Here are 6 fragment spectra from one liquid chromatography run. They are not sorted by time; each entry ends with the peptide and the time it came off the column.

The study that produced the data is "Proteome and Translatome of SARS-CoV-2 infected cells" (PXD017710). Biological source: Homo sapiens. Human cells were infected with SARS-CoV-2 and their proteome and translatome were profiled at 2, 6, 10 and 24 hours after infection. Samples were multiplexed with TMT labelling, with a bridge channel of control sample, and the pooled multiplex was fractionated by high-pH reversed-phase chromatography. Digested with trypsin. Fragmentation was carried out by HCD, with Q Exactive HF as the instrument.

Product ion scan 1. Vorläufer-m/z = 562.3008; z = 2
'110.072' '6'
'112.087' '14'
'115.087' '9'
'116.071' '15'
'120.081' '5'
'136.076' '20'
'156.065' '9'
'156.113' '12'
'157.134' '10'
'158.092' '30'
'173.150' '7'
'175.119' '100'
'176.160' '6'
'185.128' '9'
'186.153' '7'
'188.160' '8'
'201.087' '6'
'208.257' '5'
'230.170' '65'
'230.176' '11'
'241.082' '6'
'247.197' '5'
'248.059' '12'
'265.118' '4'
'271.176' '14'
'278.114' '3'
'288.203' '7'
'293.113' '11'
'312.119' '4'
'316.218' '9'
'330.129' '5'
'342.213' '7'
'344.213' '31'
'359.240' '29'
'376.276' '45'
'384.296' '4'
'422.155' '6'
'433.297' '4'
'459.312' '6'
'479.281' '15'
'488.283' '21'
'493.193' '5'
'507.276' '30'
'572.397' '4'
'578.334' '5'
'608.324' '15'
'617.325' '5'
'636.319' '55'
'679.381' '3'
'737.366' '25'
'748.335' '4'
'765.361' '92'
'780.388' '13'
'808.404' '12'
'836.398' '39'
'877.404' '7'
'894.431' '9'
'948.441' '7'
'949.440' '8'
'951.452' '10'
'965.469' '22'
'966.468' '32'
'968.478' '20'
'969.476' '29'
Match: (tmt)-NYEEALR (confident)
Fragment annotation: y1+ = 175.12 | b4+ = 765.36 | whole tag = 230.17 | b3+ = 636.32 | b5+ = 836.40 | b1+ = 344.21 | y1-NH3+ = 158.09 | b2+ = 507.28 | y3+ = 359.24 | a4+ = 737.37 | y4+ = 488.28 | immonium Y = 136.08 | a3+ = 608.32 | a2+ = 479.28 | y2-NH3+ = 271.18 | immonium R-NH3 = 112.09 | y6+ = 780.39 | a5+ = 808.40 | int(YE) = 293.11 | int(AL-CO) = 157.13 | int(AL) = 185.13 | a1+ = 316.22 | y3-NH3+ = 342.21 | y2+ = 288.20 | int(YEE) = 422.16 | int(EA) = 201.09 | y5+ = 617.33 | int(EEA) = 330.13 | int(YEEA) = 493.19 | b4-NH3+ = 748.34 | int(YE-CO) = 265.12 | int(EEA-H2O) = 312.12
RT (min): 30.4

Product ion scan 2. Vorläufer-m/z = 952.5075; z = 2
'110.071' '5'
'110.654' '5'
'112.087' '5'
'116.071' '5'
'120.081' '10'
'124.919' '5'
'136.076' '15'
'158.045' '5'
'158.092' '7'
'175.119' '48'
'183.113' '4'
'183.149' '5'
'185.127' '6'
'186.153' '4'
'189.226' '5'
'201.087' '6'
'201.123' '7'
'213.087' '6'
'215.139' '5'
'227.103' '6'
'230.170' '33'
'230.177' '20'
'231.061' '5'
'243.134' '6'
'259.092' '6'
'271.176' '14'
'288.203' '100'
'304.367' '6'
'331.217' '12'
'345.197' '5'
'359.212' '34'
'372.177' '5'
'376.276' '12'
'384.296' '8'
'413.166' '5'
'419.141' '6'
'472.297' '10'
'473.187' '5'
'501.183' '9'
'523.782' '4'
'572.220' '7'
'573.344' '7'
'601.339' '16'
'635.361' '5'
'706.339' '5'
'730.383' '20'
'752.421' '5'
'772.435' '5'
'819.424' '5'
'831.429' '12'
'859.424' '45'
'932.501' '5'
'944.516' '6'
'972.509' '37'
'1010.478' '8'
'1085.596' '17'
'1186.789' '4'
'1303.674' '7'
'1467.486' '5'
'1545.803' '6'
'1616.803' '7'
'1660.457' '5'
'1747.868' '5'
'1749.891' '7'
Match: (tmt)-ELEEELLLSSEDLR (confident)
Fragment annotation: y2+ = 288.20 | y1+ = 175.12 | b5+ = 859.42 | b6+ = 972.51 | b1+ = 359.21 | whole tag = 230.17 | b4+ = 730.38 | b7+ = 1085.60 | b3+ = 601.34 | y2-NH3+ = 271.18 | a1+ = 331.22 | a5+ = 831.43 | b2+ = 472.30 | y1-NH3+ = 158.09 | int(LS) = 201.12 | y11+ = 1303.67 | b12+ = 1616.80 | a3+ = 573.34 | a6+ = 944.52 | int(SSED) = 419.14 | int(EE) = 259.09 | y13+ = 1545.80 | int(LE) = 243.13 | y8+ = 932.50 | y7+ = 819.42 | int(LE-CO) = 215.14 | y6+ = 706.34 | immonium R-NH3 = 112.09 | int(LEE) = 372.18 | int(LS-H2O) = 183.11
RT (min): 118.1

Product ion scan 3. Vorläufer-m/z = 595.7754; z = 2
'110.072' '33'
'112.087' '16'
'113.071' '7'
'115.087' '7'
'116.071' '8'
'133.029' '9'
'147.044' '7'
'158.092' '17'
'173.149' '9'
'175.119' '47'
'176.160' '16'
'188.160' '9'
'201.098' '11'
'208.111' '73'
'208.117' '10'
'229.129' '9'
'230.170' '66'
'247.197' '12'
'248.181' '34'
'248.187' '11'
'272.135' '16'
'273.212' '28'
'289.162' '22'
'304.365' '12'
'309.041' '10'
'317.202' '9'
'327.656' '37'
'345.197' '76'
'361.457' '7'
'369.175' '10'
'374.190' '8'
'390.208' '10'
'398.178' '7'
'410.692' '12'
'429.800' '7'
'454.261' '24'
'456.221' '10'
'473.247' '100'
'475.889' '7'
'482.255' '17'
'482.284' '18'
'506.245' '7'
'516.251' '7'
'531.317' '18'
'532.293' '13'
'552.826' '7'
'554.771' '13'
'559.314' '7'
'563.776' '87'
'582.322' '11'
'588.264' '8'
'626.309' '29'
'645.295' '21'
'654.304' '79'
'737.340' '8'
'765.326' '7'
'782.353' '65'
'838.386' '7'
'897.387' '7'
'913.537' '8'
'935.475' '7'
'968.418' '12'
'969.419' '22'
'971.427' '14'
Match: (tmt)-DHGDM(ox)TNR (confident)
Fragment annotation: y4-CH4SO+ = 473.25 | precursor-CH4SO++ = 563.78 | b4+ = 654.30 | b1+ = 345.20 | whole tag = 230.17 | y7-CH4SO+ = 782.35 | y1+ = 175.12 | b4++ = 327.66 | immonium H = 110.07 | a4+ = 626.31 | a2+ = 454.26 | y2+ = 289.16 | y6-CH4SO+ = 645.30 | b2+ = 482.26 | y1-NH3+ = 158.09 | immonium R-NH3 = 112.09 | y2-NH3+ = 272.14 | y3+ = 390.21 | a1+ = 317.20 | b5-CH4SO+ = 737.34 | b6-CH4SO+ = 838.39
RT (min): 5.7

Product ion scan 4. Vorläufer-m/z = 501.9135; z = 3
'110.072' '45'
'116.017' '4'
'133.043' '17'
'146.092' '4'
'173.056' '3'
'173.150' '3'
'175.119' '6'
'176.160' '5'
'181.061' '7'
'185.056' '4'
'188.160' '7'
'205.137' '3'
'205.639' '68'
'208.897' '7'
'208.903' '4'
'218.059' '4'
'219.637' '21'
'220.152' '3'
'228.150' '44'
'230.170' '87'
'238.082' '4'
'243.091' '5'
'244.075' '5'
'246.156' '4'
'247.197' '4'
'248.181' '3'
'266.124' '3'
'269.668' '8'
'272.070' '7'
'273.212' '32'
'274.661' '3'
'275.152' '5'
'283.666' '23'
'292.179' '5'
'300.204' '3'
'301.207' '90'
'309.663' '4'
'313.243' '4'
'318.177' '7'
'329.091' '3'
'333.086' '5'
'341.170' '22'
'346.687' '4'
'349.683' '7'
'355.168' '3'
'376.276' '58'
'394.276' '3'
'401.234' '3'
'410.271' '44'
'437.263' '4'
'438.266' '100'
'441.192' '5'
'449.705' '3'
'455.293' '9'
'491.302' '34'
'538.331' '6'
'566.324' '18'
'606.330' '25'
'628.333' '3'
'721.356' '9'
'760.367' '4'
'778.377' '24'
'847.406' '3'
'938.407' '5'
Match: (tmt)-AHQC(cam)GDDDK(tmt) (confident)
Fragment annotation: b2+ = 438.27 | b1+ = 301.21 | whole tag = 230.17 | y1+ = 376.28 | immonium H = 110.07 | a2+ = 410.27 | y2+ = 491.30 | a1+ = 273.21 | y3+ = 606.33 | y5+ = 778.38 | b3++ = 283.67 | b2++ = 219.64 | b3+ = 566.32 | immonium C(cam) = 133.04 | y4+ = 721.36 | a3+ = 538.33 | int(C(cam)GD) = 333.09 | y6+ = 938.41 | b3-NH3++ = 275.15 | b6-NH3++ = 441.19 | y2++ = 246.16 | int(C(cam)G) = 218.06 | y5-H2O+ = 760.37 | b4-NH3++ = 355.17 | int(HQ) = 266.12 | b3-H2O++ = 274.66 | b6++ = 449.71 | int(GD) = 173.06
RT (min): 9.6

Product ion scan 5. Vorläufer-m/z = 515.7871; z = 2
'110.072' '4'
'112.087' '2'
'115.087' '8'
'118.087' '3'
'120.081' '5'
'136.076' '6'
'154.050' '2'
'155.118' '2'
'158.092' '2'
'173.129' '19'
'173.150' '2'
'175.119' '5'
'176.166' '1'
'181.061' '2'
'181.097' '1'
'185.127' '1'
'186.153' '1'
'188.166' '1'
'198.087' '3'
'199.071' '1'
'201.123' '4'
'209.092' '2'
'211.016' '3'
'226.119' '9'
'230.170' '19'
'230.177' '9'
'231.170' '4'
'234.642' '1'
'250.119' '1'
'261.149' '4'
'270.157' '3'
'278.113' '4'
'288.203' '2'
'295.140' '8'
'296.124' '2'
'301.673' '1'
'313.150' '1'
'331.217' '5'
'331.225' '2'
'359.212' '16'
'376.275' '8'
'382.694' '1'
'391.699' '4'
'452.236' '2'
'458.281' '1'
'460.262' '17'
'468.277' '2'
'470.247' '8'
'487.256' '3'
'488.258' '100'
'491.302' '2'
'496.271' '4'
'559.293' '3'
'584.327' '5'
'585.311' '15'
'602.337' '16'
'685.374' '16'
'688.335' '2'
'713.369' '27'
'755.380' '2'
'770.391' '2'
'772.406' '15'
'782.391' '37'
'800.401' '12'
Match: (tmt)-EEPQSIV (confident)
Fragment annotation: b2+ = 488.26 | b5-H2O+ = 782.39 | b4+ = 713.37 | whole tag = 230.17 | int(SI-CO) = 173.13 | a2+ = 460.26 | b1+ = 359.21 | a4+ = 685.37 | a5+ = 772.41 | b3+ = 585.31 | b5+ = 800.40 | int(PQ) = 226.12 | b2-H2O+ = 470.25 | int(PQS-H2O) = 295.14 | a1+ = 331.22 | int(SI) = 201.12 | y2+ = 231.17 | y1+ = 118.09 | int(PQS) = 313.15
RT (min): 50.8

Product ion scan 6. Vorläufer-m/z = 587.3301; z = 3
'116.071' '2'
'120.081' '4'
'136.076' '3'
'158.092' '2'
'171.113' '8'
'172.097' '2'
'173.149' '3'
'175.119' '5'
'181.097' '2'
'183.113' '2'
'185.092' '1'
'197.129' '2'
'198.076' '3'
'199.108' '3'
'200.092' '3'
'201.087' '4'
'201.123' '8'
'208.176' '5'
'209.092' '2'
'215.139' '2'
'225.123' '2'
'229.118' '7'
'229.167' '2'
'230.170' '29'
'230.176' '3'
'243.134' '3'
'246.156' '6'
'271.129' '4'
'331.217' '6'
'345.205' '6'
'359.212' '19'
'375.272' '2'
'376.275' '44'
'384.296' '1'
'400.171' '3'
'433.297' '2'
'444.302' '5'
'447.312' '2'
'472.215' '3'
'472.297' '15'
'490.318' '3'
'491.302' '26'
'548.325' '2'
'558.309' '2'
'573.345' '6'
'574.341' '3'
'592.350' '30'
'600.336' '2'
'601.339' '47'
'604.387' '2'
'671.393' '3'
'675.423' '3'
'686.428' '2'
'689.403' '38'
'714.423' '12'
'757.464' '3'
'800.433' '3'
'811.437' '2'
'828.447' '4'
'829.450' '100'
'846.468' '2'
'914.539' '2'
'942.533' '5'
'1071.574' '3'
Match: (tmt)-EIEIDIEPTDK(tmt) (confident)
Fragment annotation: b5+ = 829.45 | b3+ = 601.34 | y1+ = 376.28 | y4+ = 689.40 | y3+ = 592.35 | whole tag = 230.17 | y2+ = 491.30 | b1+ = 359.21 | b2+ = 472.30 | b4+ = 714.42 | int(ID-CO) = 201.12 | int(PT-CO) = 171.11 | int(ID) = 229.12 | y2++ = 246.16 | a1+ = 331.22 | a3+ = 573.35 | y4++ = 345.21 | b6+ = 942.53 | a2+ = 444.30 | y4-H2O+ = 671.39 | int(IE) = 243.13 | int(PT) = 199.11 | b7+ = 1071.57 | y5-H2O+ = 800.43 | y3-H2O+ = 574.34 | a6+ = 914.54 | a4+ = 686.43 | b5-H2O+ = 811.44 | int(IE-CO) = 215.14 | int(IE-H2O) = 225.12 | int(PT-H2O) = 181.10
RT (min): 91.1